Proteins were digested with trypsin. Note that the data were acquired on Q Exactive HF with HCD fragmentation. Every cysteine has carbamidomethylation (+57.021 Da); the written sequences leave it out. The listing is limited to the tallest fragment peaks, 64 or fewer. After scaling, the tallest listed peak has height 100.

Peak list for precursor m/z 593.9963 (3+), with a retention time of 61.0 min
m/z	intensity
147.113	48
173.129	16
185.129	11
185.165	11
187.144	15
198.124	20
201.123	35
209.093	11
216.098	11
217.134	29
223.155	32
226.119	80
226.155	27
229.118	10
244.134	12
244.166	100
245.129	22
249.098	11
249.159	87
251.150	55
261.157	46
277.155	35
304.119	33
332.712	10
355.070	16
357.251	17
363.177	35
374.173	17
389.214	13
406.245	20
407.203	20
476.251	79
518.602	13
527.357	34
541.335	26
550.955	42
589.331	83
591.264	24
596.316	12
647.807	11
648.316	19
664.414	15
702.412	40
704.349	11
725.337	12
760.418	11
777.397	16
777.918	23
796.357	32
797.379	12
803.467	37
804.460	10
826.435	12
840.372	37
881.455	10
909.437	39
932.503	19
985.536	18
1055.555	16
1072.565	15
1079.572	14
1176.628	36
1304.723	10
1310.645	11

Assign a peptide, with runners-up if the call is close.
PQHLKPFETLLSQNK
Est. probability: 99%

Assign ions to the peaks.
147.113 = y(1), 198.124 = a(2), 209.093 = b(2)-17, 226.119 = b(2), 261.157 = y(2), 363.177 = b(3), 374.173 = int PFE, 389.214 = y(3), 476.251 = y(4), 589.331 = y(5), 702.412 = y(6), 760.418 = b(13)(2+), 803.467 = y(7), 932.503 = y(8), 1079.572 = y(9), 1176.628 = y(10), 1304.723 = b(11)

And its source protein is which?
Glutathione S-transferase P (GSTP1, P28801), residues 124 to 138; it is shared, with other genes numbering 1.

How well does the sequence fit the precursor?
Compared with the calculated m/z (593.9966), the error amounts to -0.5 ppm.

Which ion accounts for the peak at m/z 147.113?
The m/z 147.113 peak is y(1), meaning the last residue (K), charge 1+.